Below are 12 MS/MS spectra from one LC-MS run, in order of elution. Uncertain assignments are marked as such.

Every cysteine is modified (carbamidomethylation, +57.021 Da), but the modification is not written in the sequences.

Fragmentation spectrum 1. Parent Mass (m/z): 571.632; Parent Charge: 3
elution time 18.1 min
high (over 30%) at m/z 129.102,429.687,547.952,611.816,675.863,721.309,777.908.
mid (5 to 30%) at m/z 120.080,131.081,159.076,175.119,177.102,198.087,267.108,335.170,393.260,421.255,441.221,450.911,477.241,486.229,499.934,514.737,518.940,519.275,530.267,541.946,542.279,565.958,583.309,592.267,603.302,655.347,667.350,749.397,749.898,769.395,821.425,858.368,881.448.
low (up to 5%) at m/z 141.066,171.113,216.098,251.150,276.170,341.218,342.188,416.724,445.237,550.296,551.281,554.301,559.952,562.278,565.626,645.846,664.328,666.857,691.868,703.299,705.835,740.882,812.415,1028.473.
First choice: ASGFKGQRPETLHER
Probability: 99%
Not ruled out: none close
Calculated monoisotopic mass: 1711.8754 Da
Source protein: Sigma intracellular receptor 2 (TMEM97, Q5BJF2)
Order not fixed by the main ion series: P9-E10, H13-E14
Labelled peaks: y10++ = 611.816, y11++ = 675.863, y13++ = 777.908, y14+++ = 547.952, y1 = 175.119, y14++ = 821.425, y8++ = 519.275, y7 = 881.448, y12++ 13C = 749.898, imm(F) = 120.080, y12++ = 749.397, b3-H2O = 198.087, y11-NH3++ = 667.350, a2 = 131.081, y13+++ = 518.940, y12+++ = 499.934, prec-NH3+++ = 565.958, b6-H2O = 530.267, y10-NH3++ = 603.302, y13-NH3++ = 769.395, b2 = 159.076, int(HE) = 267.108, y5 = 655.347, y3 = 441.221, y9++ = 583.309, int(FK) = 276.170, prec-H2O+++ = 565.626, y4 = 554.301, y14-H2O++ = 812.415, b2-H2O = 141.066, int(LH) = 251.150, b3 = 216.098, b8++ = 416.724, int(GQR) = 342.188, y12-NH3++ = 740.882, y11-H2O++ = 666.857

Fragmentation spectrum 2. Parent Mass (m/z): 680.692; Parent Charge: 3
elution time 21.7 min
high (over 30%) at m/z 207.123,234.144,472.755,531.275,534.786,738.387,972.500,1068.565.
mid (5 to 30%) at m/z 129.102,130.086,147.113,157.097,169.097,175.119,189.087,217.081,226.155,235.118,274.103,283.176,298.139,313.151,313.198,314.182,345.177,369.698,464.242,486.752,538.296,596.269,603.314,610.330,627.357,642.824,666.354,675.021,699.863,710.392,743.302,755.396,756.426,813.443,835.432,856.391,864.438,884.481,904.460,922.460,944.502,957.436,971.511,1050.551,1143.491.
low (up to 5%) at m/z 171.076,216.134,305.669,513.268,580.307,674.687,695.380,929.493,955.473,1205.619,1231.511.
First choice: (carb)-LRPEAQPHPSAGPKPAESK
Probability: 99%
Not ruled out: none close
Calculated monoisotopic mass: 2039.0548 Da
Source protein: Tight junction protein 1 (TJP1, Q07157)
Order not fixed by the main ion series: P3-A5, P13-K14, P15-E17
Labelled peaks: b6 = 738.387, y11 = 1068.565, b8 = 972.500, int(PH-CO) = 207.123, y5 = 531.275, y11++ = 534.786, y2 = 234.144, b8++ = 486.752, a1 = 129.102, b2 = 313.198, b14++ = 755.396, a8 = 944.502, int(PK) = 226.155, b12++ = 642.824, b7 = 835.432, int(PSAGPK) = 538.296, b5 = 610.330, y8 = 813.443, int(PEA) = 298.139, y10 = 971.511, int(PH) = 235.118, int(ES-CO) = 189.087, a6 = 710.392, int(PA) = 169.097, y9 = 884.481, int(ES) = 217.081, prec-NH3+++ = 675.021, y12++ = 603.314, y7 = 756.426, y1 = 147.113, int(GPK) = 283.176, b6++ = 369.698, y1-NH3 = 130.086, y3-H2O = 345.177, y17++ = 864.438, b1 = 157.097, int(PSAG) = 313.151, y11-H2O = 1050.551, b8-NH3 = 955.473, y12 = 1205.619, y2-H2O = 216.134, y5-H2O = 513.268, prec-H2O+++ = 674.687, b5++ = 305.669

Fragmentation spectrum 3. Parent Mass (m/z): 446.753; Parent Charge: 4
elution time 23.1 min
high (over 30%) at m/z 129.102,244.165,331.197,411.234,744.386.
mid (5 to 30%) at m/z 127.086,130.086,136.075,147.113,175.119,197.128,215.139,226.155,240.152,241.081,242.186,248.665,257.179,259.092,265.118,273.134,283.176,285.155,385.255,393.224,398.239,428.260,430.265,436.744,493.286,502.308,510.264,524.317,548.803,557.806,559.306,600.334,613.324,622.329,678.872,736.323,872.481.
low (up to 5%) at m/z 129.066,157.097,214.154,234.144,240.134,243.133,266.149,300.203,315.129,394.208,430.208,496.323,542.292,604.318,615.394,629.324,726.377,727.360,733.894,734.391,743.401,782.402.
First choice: (carb)-KKQIEELKGQEVSPK
Probability: 99%
Not ruled out: none close
Calculated monoisotopic mass: 1782.9840 Da
Source protein: Ubiquitin carboxyl-terminal hydrolase isozyme L1 (UCHL1, P09936)
Order not fixed by the main ion series: K1-K2, G9-Q10
Labelled peaks: y1-H2O = 129.102, y2 = 244.165, y3 = 331.197, y7 = 744.386, b3-NH3 = 411.234, b2-NH3 = 283.176, y1 = 147.113, y8 = 872.481, y8++ = 436.744, y10-H2O++ = 548.803, y4 = 430.265, y2-H2O = 226.155, int(IE-CO) = 215.139, y11-H2O++ = 613.324, y1-NH3 = 130.086, y9++ = 493.286, int(EE) = 259.092, b4-NH3 = 524.317, b3 = 428.260, y11++ = 622.329, int(LK) = 242.186, y5 = 559.306, y12++ = 678.872, y10++ = 557.806, int(EE-H2O) = 241.081, y13-NH3++ = 734.391, int(GQE) = 315.129, y3-H2O++ = 157.097, b2 = 300.203, int(IE) = 243.133, y7-H2O = 726.377, y7-NH3 = 727.360, y13-H2O++ = 733.894, b6-NH3 = 782.402

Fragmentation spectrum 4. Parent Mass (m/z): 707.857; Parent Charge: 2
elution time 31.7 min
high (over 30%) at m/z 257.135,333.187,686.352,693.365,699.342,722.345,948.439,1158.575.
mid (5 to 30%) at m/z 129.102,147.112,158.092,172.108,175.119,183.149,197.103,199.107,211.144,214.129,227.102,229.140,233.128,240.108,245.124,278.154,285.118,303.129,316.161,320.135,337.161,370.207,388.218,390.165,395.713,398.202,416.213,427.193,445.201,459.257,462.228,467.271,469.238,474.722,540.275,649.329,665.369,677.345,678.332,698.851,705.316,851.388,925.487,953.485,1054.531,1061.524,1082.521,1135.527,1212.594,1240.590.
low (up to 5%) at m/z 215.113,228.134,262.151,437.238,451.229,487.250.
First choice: (carb)-GRPLPEPYEASR
Probability: 99%
Not ruled out: none close
Calculated monoisotopic mass: 1413.7001 Da
Source protein: Lethal(2) giant larvae protein homolog 1 (LLGL1, Q15334)
Order not fixed by the main ion series: G1-R2
Labelled peaks: y10 = 1158.575, b2 = 257.135, y8 = 948.439, prec-NH3++ = 699.342, y6 = 722.345, b6 = 693.365, y3 = 333.187, y1 = 175.119, b9 = 1082.521, a2 = 229.140, b3-NH3 = 337.161, int(PL-CO) = 183.149, int(PE) = 227.102, b4 = 467.271, y1-NH3 = 158.092, a6 = 665.369, int(EPY) = 390.165, y2-NH3 = 245.124, prec-H2O++ = 698.851, int(PL) = 211.144, y3-NH3 = 316.161, b2-NH3 = 240.108, y11-NH3++ = 649.329, y8++ = 474.722, a9 = 1054.531, b8 = 953.485, y6-NH3 = 705.316, a11 = 1212.594, y7 = 851.388, y4-NH3 = 445.201, int(PE-CO) = 199.107, b11 = 1240.590, a8 = 925.487, y4 = 462.228, b7++ = 395.713, y9 = 1061.524, y2 = 262.151, int(PLPE) = 437.238

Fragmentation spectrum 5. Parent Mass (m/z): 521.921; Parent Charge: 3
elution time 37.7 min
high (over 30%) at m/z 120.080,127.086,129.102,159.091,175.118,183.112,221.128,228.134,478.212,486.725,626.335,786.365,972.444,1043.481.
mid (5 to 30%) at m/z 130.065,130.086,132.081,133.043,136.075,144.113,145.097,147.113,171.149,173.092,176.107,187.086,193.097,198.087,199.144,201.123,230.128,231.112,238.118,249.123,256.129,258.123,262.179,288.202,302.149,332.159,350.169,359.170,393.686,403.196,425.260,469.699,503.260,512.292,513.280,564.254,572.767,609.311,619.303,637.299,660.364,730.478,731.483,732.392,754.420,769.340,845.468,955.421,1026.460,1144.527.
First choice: (carb)-KTFTAWCNSHLR
Probability: 99%
Not ruled out: none close
Calculated monoisotopic mass: 1562.7412 Da
Order not fixed by the main ion series: K1-F3
Labelled peaks: y6 = 786.365, imm(W) = 159.091, int(TF-CO) = 221.128, y5 = 626.335, y7 = 972.444, imm(F) = 120.080, y7-NH3++ = 478.212, y1 = 175.118, y7++ = 486.725, y8 = 1043.481, int(TF-H2O) = 231.112, y4 = 512.292, int(TF) = 249.123, y3 = 425.260, y2 = 288.202, y9++ = 572.767, b2-NH3 = 256.129, y9 = 1144.527, int(AW-CO) = 230.128, int(TA-CO) = 145.097, y6-NH3 = 769.340, y6++ = 393.686, int(AW) = 258.123, int(TFT-H2O) = 332.159, imm(C(cam)) = 133.043, b4-H2O = 503.260, a1 = 144.113, y7-NH3 = 955.421, int(TA) = 173.092, y9-NH3++ = 564.254, b3-NH3 = 403.196, int(TFT) = 350.169, y10-H2O++ = 637.299, int(TAW) = 359.170, y5-NH3 = 609.311, y8-NH3 = 1026.460

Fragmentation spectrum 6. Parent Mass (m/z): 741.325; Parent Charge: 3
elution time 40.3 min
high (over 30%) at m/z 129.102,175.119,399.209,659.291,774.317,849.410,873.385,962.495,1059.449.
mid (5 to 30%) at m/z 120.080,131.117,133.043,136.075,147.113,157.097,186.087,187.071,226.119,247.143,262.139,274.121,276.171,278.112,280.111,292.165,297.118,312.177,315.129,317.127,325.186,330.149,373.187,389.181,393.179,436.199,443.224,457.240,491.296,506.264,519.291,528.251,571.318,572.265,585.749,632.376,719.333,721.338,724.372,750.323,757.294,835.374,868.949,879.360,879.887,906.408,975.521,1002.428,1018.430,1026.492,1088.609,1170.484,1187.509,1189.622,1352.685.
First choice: (carb)-LCFKENAEQGEVDMESHR
Probability: 99%
Not ruled out: none close
Calculated monoisotopic mass: 2220.9528 Da
Source protein: CD99 antigen (CD99, P14209)
Order not fixed by the main ion series: K4-E5
Labelled peaks: a1 = 129.102, y6 = 774.317, y9 = 1059.449, y5 = 659.291, y7 = 873.385, y1 = 175.119, y3 = 399.209, imm(C(cam)) = 133.043, y4 = 528.251, b2 = 317.127, b1 = 157.097, y8 = 1002.428, y10-NH3 = 1170.484, y10 = 1187.509, y2 = 312.177, int(GE) = 187.071, b6 = 835.374, b5 = 721.338, int(ENA) = 315.129, b7 = 906.408, int(FK) = 276.171, imm(F) = 120.080, int(NA) = 186.087, int(KENA) = 443.224, y5++ = 330.149, a3 = 436.199, y6-NH3 = 757.294, y10-NH3++ = 585.749, y15++ = 879.887, b8-NH3 = 1018.430, int(ENA-H2O) = 297.118

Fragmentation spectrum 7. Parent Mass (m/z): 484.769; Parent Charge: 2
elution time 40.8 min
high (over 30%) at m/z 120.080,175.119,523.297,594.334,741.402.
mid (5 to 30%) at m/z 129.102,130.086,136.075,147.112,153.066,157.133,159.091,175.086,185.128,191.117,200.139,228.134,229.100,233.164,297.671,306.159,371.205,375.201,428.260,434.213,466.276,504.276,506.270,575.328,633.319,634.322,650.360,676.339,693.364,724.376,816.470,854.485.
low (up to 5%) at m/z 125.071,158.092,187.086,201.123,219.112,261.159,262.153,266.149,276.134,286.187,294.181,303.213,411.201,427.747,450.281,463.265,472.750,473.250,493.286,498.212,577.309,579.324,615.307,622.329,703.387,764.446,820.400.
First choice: (carb)-AIFAGYKR
Probability: 99%
Not ruled out: none close
Calculated monoisotopic mass: 967.5240 Da
Source protein: Large ribosomal subunit protein eL33 (RPL35A, P18077)
Order not fixed by the main ion series: none
Labelled peaks: y6 = 741.402, y5 = 594.334, y4 = 523.297, imm(F) = 120.080, y1 = 175.119, b2 = 228.134, y6++ = 371.205, y7 = 854.485, y5++ = 297.671, a2 = 200.139, int(FA-CO) = 191.117, y6-NH3 = 724.376, int(IF-CO) = 233.164, b3 = 375.201, y3 = 466.276, y4-NH3 = 506.270, imm(Y) = 136.075, y2-NH3 = 286.187, y5-NH3 = 577.309, y4++ = 262.153, y1-NH3 = 158.092, y2 = 303.213, int(FA) = 219.112, int(IF) = 261.159, int(FAG) = 276.134, y7++ = 427.747

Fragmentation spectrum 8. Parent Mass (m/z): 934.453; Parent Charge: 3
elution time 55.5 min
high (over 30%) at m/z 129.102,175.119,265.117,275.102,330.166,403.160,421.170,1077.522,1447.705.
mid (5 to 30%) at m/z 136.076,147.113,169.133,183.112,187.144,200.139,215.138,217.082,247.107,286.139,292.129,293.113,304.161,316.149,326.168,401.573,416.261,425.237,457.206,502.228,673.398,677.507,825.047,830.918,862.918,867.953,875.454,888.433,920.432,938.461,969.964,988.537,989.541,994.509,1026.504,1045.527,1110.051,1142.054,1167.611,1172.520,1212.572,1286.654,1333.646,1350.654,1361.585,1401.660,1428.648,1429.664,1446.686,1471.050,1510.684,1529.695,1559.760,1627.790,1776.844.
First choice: EYQVETIVDTLCTNM(ox)LSDKEQLR
Probability: 99%
Not ruled out: none close
Calculated monoisotopic mass: 2800.3259 Da
Source protein: Cullin-associated NEDD8-dissociated protein 1 (CAND1, Q86VP6)
Order not fixed by the main ion series: E1-Y2, V4-T6, T10-L11, T13-M15, S17-D18, K19-E20, Q21-L22
Labelled peaks: b3-H2O = 403.160, y1 = 175.119, a2 = 265.117, b3 = 421.170, b2-H2O = 275.102, int(VET) = 330.166, y5 = 673.398, y12 = 1510.684, int(YQ) = 292.129, y7 = 875.454, int(TI) = 215.138, y16++ = 969.964, imm(Y) = 136.076, int(DT) = 217.082, int(VDT) = 316.149, y14-CH4SO++ = 830.918, y11-NH3 = 1333.646, y14++ = 862.918, y11 = 1350.654, y3 = 416.261, y17-CH4SO++ = 994.509, y15++ = 920.432, b4-H2O = 502.228, y8 = 988.537, y15-CH4SO++ = 888.433, b2 = 293.113, int(TI-CO) = 187.144, y17++ = 1026.504

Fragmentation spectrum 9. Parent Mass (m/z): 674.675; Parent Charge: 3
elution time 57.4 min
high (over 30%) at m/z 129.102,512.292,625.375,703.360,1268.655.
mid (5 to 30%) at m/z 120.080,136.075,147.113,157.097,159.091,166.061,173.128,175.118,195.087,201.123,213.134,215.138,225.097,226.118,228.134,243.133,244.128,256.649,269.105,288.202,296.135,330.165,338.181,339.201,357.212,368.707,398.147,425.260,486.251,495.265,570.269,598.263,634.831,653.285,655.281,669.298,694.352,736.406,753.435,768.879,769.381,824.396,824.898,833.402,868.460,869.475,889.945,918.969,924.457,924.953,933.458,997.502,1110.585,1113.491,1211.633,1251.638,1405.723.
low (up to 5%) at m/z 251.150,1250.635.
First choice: (carb)-ISIEMHGTLEDQLSHLR
Probability: 99%
Not ruled out: none close
Calculated monoisotopic mass: 2021.0000 Da
Source protein: Alpha-actinin-1 (ACTN1, P12814)
Order not fixed by the main ion series: none
Labelled peaks: a1 = 129.102, y4 = 512.292, y11 = 1268.655, y12++ = 703.360, y5 = 625.375, y1 = 175.118, int(SI-CO) = 173.128, y7 = 868.460, y8 = 997.502, y6 = 753.435, int(SI) = 201.123, y16++ = 933.458, b1 = 157.097, int(SIE) = 330.165, b2 = 244.128, y6-NH3 = 736.406, y3 = 425.260, y2 = 288.202, y14++ = 833.402, y10 = 1211.633, y9 = 1110.585, y12 = 1405.723, int(MH) = 269.105, y14-H2O++ 13C = 824.898, y6-NH3++ = 368.707, int(HG) = 195.087, y13++ 13C = 769.381, y12-H2O++ = 694.352, b2-H2O = 226.118, y16-NH3++ = 924.953, b3-H2O = 339.201, y13++ = 768.879, int(IE) = 243.133, y14-H2O++ = 824.396, y15++ = 889.945, int(EMH) = 398.147, b4 = 486.251, y3++ = 213.134, int(SH) = 225.097, y11-NH3 = 1251.638, int(TL) = 215.138, y4++ = 256.649, int(LSH) = 338.181, int(HGT) = 296.135, y4-NH3 = 495.265, b3 = 357.212, y11++ = 634.831, int(HL) = 251.150, y11-H2O = 1250.635

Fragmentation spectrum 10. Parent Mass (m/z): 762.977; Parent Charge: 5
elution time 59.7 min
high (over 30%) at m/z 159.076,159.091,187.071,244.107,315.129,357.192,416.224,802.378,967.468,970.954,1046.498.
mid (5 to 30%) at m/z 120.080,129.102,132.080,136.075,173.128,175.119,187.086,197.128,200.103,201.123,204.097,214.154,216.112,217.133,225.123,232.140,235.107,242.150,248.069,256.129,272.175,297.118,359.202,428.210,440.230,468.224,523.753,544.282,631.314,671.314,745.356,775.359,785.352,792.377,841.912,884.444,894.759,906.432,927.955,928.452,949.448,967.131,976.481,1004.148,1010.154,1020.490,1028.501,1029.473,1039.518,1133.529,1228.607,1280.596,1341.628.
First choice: DAQIGWIQTVEDLHERVPEKADFSPFGNSQGPSR
Probability: 90%
Not ruled out: none close
Calculated monoisotopic mass: 3809.8398 Da
Source protein: Rab3 GTPase-activating protein non-catalytic subunit (RAB3GAP2, Q9H2M9)
Order not fixed by the main ion series: D1-A2, G5-W6, I7-Q8, T9-D22, P32-S33
Labelled peaks: b3 = 315.129, int(GW) = 244.107, a2 = 159.076, y10 = 1046.498, y4 = 416.224, y8 = 802.378, b2 = 187.071, imm(W) = 159.091, int(IGW) = 357.192, y10++ = 523.753, y5 = 544.282, y6 = 631.314, int(GW-CO) = 216.112, int(QI) = 242.150, y11 = 1133.529, y9 = 949.448, y1 = 175.119, y7 = 745.356, y3 = 359.202, imm(F) = 120.080, int(QI-CO) = 214.154, b3-H2O = 297.118, b4 = 428.210, y10-NH3 = 1029.473, int(TV) = 201.123, y12 = 1280.596, y8-NH3 = 785.352, y26+++ = 967.131, int(TV-CO) = 173.128, int(VP) = 197.128, b6 = 671.314, int(FS) = 235.107, y24-NH3++ = 1341.628, y4-NH3++ = 200.103

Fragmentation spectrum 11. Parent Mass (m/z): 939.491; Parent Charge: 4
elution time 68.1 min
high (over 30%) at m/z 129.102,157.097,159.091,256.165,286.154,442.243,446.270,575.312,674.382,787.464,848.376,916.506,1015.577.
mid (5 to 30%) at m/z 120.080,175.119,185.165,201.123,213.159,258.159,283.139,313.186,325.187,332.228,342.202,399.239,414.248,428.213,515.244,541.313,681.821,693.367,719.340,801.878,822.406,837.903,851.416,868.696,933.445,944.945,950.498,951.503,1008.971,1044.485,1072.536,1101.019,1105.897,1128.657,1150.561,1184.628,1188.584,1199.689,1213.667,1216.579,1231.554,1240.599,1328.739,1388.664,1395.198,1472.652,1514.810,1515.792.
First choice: LVWVPSDK(ac)SGFEPASLKEEVGEEAIVELVENGKK
Probability: 70%
Not ruled out: (ac)-LVWVPSDKSGFEPASLKEEVGEEAIVELVENGKK (confidence 20%)
Source protein: Myosin-9 (MYH9, P35579)
Labelled peaks (top candidate): imm(W) = 159.091, y9 = 1015.577, y1-H2O = 129.102, y8 = 916.506, y7 = 787.464, y4 = 446.270, y6 = 674.382, y5 = 575.312, y14 = 1514.810, y11 = 1199.689, y22++ = 1184.628, y10 = 1128.657, y12 = 1328.739, a2 = 185.165, imm(F) = 120.080, y3 = 332.228, b2 = 213.159, b3 = 399.239, b8-NH3 13C = 951.503, b8-NH3 = 950.498, int(IVE) = 342.202

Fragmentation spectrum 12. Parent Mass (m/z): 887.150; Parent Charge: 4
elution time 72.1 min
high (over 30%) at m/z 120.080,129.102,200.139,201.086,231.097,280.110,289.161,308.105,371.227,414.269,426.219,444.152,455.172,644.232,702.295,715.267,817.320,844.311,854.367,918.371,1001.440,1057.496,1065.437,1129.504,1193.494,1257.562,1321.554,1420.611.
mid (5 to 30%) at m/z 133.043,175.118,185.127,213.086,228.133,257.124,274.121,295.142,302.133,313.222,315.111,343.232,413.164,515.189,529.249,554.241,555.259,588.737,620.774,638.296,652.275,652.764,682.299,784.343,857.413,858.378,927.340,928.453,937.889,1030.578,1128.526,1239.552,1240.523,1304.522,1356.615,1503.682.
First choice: AKLTPGCEAEAETEAICFFVQQFTDM(ox)EHNR
Probability: 98%
Not ruled out: none close
Calculated monoisotopic mass: 3544.5697 Da
Source protein: Fatty acid synthase (FASN, P49327)
Order not fixed by the main ion series: A1-K2, P5-E8, T13-I16, C17-F18
Labelled peaks: int(CFF) = 455.172, b4 = 414.269, y10 = 1321.554, int(CF) = 308.105, int(CF-CO) = 280.110, b12 = 1257.562, y8 = 1065.437, b10 = 1057.496, int(PGCEAE) = 644.232, y3 = 426.219, int(ET) = 231.097, y9 = 1193.494, int(EA) = 201.086, y8-CH4SO = 1001.440, y11 = 1420.611, imm(F) = 120.080, int(PGCE) = 444.152, y9-CH4SO = 1129.504, y7-CH4SO = 854.367, b2 = 200.139, y5 = 702.295, y7 = 918.371, y6 = 817.320, y2 = 289.161, imm(C(cam)) = 133.043, int(IC) = 274.121, b9 = 928.453, y10-NH3 = 1304.522, y1 = 175.118, y5-CH4SO = 638.296, int(AET) = 302.133, int(FF) = 295.142, b3 = 313.222, int(KLT) = 343.232, y12++ = 784.343, y9-NH3++ = 588.737, y10-NH3++ = 652.764, int(PGCEA) = 515.189, y10-H2O++ = 652.275, int(PGC) = 315.111, int(ET-H2O) = 213.086, b8 = 857.413, int(AI) = 185.127, b11 = 1128.526, b10++ = 529.249, y4 = 555.259, int(CFFV) = 554.241, int(QQ) = 257.124, b24-NH3++ = 1356.615, y12-CH4SO = 1503.682, y14++ = 937.889, b12-NH3++ = 620.774, int(VQ) = 228.133, b12-H2O = 1239.552

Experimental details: Taxon: Homo sapiens. The sample: clinical group: histologically normal; time: fetal; material: testis; extract: basic reversed-phase peptide fractionation; method: basic reversed-phase fractionation, LTQ Orbitrap Elite; fraction: 12. For digestion, trypsin was used. Dissociation method: HCD.